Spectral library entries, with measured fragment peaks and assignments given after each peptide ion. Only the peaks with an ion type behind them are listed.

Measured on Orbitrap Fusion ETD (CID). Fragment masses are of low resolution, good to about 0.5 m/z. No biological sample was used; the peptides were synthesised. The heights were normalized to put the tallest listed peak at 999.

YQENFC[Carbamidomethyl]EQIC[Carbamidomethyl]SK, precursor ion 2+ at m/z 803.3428
275.11,76 <b2-NH3>
292.25,252 <b2>
394.18,502 <y3>
421.21,152 <b3>
507.31,313 <y4>
617.39,180 <y5-H2O>
635.34,260 <y5>
665.35,90 <b5-NH3>
764.40,274 <y6>
794.66,849 <precursor-H2O²⁺>
825.28,79 <b6-NH3>
924.43,672 <y7>
925.41,168 <y7 iso1>
954.36,213 <b7-NH3>
955.43,82 <b7-NH3 iso1>
1071.50,390 <y8>
1072.53,172 <y8 iso1>
1082.45,81 <b8-NH3>
1099.50,119 <b8>
1185.51,554 <y9>
1186.46,169 <y9 iso1>
1195.48,190 <b9-NH3>
1212.53,259 <b9>
1213.49,103 <b9 iso1>
1297.54,93 <y10-NH3>
1314.56,999 <y10>
1315.53,392 <y10 iso1>
1372.56,86 <b10>
1459.68,241 <b11>
1460.68,103 <b11 iso1>
Confidence: high, 99%

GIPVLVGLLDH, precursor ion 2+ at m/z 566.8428
384.20,27 <y3>
480.36,41 <b5>
481.89,999 <y9²⁺>
497.30,31 <y4>
538.45,63 <y10²⁺>
554.33,97 <y5>
555.36,19 <y5 iso1>
557.58,86 <precursor-H2O²⁺>
579.35,63 <b6>
636.47,25 <b7>
653.38,45 <y6>
721.42,105 <a8>
749.42,24 <b8>
766.54,21 <y7>
862.55,22 <b9>
962.60,58 <y9>
963.62,12 <y9 iso1>
Confidence: high, 99%

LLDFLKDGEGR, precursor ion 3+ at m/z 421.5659
199.22,130 <a2>
227.17,84 <b2>
387.93,24 <y7²⁺>
461.48,75 <y8²⁺>
518.98,999 <y9²⁺>
575.58,163 <y10²⁺>
Confidence: high, 99%

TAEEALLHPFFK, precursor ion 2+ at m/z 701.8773
431.28,114 <b4>
441.25,152 <y3>
502.30,109 <b5>
538.34,999 <y4>
539.27,186 <y4 iso1>
597.36,187 <b6-H2O>
657.34,353 <y5-H2O>
675.40,640 <y5>
676.42,99 <y5 iso1>
692.62,996 <precursor-H2O²⁺>
710.38,108 <b7-H2O>
728.33,176 <b7>
788.46,469 <y6>
789.40,137 <y6 iso1>
837.48,104 <a8>
847.47,114 <b8-H2O>
865.43,587 <b8>
866.44,146 <b8 iso1>
901.55,334 <y7>
972.57,286 <y8>
973.56,109 <y8 iso1>
1101.60,135 <y9>
1109.66,100 <b10>
1256.63,173 <b11>
Confidence: high, 99%

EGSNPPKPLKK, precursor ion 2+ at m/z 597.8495
370.18,45 <b4-H2O>
485.34,81 <y4>
486.29,15 <y4 iso1>
504.97,25 <y9²⁺>
533.35,92 <y10²⁺>
589.04,999 <precursor-H2O²⁺>
807.56,214 <y7>
808.53,76 <y7 iso1>
920.51,21 <b9>
921.52,14 <b9 iso1>
1030.56,48 <b10-H2O>
1048.58,95 <b10>
1049.58,40 <b10 iso1>
Confidence: high, 99%